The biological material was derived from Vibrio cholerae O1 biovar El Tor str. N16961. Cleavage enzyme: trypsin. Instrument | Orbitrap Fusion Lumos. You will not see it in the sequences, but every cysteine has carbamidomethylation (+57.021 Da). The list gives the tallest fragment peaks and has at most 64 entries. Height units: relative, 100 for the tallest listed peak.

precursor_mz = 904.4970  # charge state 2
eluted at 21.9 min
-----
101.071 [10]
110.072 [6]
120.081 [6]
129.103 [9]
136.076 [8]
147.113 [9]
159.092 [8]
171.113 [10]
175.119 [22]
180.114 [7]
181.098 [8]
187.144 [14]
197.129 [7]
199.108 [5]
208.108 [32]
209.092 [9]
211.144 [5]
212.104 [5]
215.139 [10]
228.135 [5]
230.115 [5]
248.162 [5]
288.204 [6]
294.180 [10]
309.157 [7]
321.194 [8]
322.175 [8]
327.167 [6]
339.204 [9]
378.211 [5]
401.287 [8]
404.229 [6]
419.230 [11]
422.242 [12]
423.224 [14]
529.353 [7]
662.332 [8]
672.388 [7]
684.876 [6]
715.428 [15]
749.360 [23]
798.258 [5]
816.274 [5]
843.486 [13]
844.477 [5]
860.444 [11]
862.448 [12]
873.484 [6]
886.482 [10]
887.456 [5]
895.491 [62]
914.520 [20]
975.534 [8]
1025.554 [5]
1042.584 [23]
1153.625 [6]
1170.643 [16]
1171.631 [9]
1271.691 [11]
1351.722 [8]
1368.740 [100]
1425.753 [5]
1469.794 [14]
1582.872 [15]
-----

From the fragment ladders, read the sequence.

Charge 2+ and m/z 904.4970 put the neutral mass of the precursor at 1806.979 Da.

From a start of water plus a proton (19.018), the y ions read from the C-terminal end:
y1 175.119: +156.101 = R
y2 288.204: +113.085 = L/I
y3 401.287: +113.083 = L/I
y4 529.353: +128.066 = Q
y5 715.428: +186.075 = W
y6 843.486: +128.058 = Q
y7 914.520: +71.034 = A
y8 1042.584: +128.064 = Q
y9 1170.643: +128.059 = Q
y10 1271.691: +101.048 = T
y11 1368.740: +97.049 = P
y12 1469.794: +101.054 = T
y13 1582.872: +113.078 = L/I
Interval from the last y ion to the full peptide (MH+): 225.11 = a gap (could be P + Q, in either order)

The steps fix <225.11>LTPTQQAQWQLLR, where a mass stands for residues that they leave open. L stands for leucine or isoleucine, which have the same mass.

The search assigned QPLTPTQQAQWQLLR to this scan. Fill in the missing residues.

- QP: calculated 225.111, observed 225.11
Whole peptide: calculated 1806.974 Da, measured 1806.979.

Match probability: 99%
Fragment matches: 101.071: a1, 159.092: immonium W, 171.113: int. TP-CO, 175.119: y1, 181.098: int. TP-H2O, 187.144: int. LT-CO, 197.129: int. LT-H2O, 199.108: int. TP, 208.108: b2-H2O, 209.092: b2-NH3, 211.144: int. PL, 212.104: int. TQ-H2O, 215.139: int. LT, 230.115: int. TQ, 288.204: y2, 309.157: int. PTQ-H2O, 321.194: b3-H2O, 322.175: b3-NH3, 327.167: int. PTQ, 339.204: b3, 401.287: y3, 422.242: b4-H2O, 423.224: b4-NH3, 529.353: y4, 684.876: y11^2, 715.428: y5, 843.486: y6, 895.491: precursor-H2O^2, 914.520: y7, 1025.554: y8-NH3, 1042.584: y8, 1153.625: y9-NH3, 1170.643: y9, 1271.691: y10, 1351.722: y11-NH3, 1368.740: y11, 1469.794: y12, 1582.872: y13